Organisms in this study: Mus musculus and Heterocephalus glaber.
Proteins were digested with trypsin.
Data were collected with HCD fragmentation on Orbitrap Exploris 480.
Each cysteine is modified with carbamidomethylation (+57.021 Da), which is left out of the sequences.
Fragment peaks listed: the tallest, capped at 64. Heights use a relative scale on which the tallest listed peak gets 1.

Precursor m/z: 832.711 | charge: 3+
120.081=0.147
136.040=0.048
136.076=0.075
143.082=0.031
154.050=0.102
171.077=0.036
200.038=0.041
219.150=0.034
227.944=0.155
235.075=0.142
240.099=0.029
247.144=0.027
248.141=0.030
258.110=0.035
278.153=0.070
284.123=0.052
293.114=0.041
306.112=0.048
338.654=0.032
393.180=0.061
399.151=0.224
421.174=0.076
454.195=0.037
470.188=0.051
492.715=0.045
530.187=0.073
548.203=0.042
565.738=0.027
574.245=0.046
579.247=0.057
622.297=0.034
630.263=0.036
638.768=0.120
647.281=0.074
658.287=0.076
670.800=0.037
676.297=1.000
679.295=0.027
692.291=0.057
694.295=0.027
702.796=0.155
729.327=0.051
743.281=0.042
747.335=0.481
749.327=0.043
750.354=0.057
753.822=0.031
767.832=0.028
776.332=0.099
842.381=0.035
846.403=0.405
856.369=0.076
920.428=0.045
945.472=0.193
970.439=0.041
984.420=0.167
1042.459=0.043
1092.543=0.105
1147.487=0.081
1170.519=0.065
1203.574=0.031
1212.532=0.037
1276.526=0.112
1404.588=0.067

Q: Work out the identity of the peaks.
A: [(120.081, "F immonium"), (136.076, "Y immonium"), (171.077, "b2-CH4SO"), (219.150, "int FV-CO"), (235.075, "b2"), (240.099, "int EQ-H2O"), (247.144, "int FV"), (258.110, "int EQ"), (278.153, "y2"), (284.123, "int PGE"), (293.114, "int YE"), (306.112, "b3"), (338.654, "y6++"), (393.180, "y3"), (399.151, "int PGED"), (421.174, "int QYE"), (492.715, "b9++"), (565.738, "b10-NH3++"), (574.245, "b10++"), (579.247, "y5"), (638.768, "b11++"), (658.287, "y6-H2O"), (676.297, "y6"), (702.796, "b12++"), (729.327, "y7-H2O"), (743.281, "b7"), (747.335, "y7"), (776.332, "b13++"), (846.403, "y8"), (856.369, "b8"), (920.428, "b9-CH4SO"), (945.472, "y9"), (984.420, "b9"), (1092.543, "y10"), (1147.487, "b10"), (1203.574, "y11-NH3"), (1212.532, "b11-CH4SO"), (1276.526, "b11"), (1404.588, "b12")]

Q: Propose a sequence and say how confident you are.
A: SM(ox)AENGHLQYEQFVVAPGEDMK, 99%

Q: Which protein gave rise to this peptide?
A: Methyltransferase-like protein 7B (METTL7B, A0A0P6JT50, Heterocephalus glaber), residues 110 to 131; number of other genes with the same peptide: 1.

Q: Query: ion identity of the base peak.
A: Peak at m/z 676.297, assigned y6: the last 6 residues (PGEDMK), charge 1+.

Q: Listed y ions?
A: y2, y3, y5, y6, y7, y8, y9 and y10.

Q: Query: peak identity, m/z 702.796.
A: The identity of the m/z 702.796 peak is b12++: the first 12 residues (SMAENGHLQYEQ), charge 2+.